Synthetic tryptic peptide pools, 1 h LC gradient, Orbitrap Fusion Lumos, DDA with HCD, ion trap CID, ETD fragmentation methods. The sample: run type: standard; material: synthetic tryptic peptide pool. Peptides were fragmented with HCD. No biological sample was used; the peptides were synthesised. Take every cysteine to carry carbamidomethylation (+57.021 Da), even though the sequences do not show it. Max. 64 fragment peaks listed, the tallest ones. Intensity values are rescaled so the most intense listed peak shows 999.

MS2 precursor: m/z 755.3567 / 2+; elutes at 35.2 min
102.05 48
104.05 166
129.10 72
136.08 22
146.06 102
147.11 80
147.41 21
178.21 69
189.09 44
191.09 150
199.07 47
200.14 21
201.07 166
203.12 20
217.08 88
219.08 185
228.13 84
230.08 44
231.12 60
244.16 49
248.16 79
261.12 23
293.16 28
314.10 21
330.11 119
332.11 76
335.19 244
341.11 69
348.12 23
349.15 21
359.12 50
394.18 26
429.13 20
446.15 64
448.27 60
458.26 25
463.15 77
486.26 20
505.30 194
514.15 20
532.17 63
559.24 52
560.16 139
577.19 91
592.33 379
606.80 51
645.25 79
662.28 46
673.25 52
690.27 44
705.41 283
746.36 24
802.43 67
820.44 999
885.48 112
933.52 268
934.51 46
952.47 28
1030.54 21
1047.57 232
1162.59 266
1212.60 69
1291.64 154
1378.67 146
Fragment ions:
* 102.05 = imm(E)
* 104.05 = imm(M)
* 129.10 = y1-18
* 147.11 = y1
* 189.09 = int(ST)
* 191.09 = a2
* 199.07 = int(SE-18)
* 200.14 = int(NI-28)
* 201.07 = b2-18
* 217.08 = int(SE)
* 219.08 = b2
* 228.13 = int(NI)
* 230.08 = int(DN)
* 248.16 = y2
* 314.10 = int(SED-18)
* 330.11 = b3-18
* 332.11 = int(SED)
* 335.19 = y3
* 341.11 = int(EDN-18)
* 348.12 = b3
* 359.12 = int(EDN)
* 446.15 = int(SEDN)
* 448.27 = y4
* 458.26 = y9-18(2+)
* 463.15 = b4
* 505.30 = y5
* 560.16 = b5-17
* 577.19 = b5
* 592.33 = y6
* 662.28 = a6
* 673.25 = b6-17
* 690.27 = b6
* 705.41 = y7
* 802.43 = y8-18
* 820.44 = y8
* 933.52 = y9
* 934.51 = y9 iso1
* 1030.54 = y10-17
* 1047.57 = y10
* 1162.59 = y11
* 1291.64 = y12
* 1378.67 = y13
Leading candidate: MSEDNIDLSGLSTK (secure)
Modifications: none
Elemental formula: C61H104N16O26S
Precursor mass error: -2.6 ppm
Matched intensity: 85%
Cleavages seen: 13 of 13
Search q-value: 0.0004
Peptide ends: one end was not made by the enzyme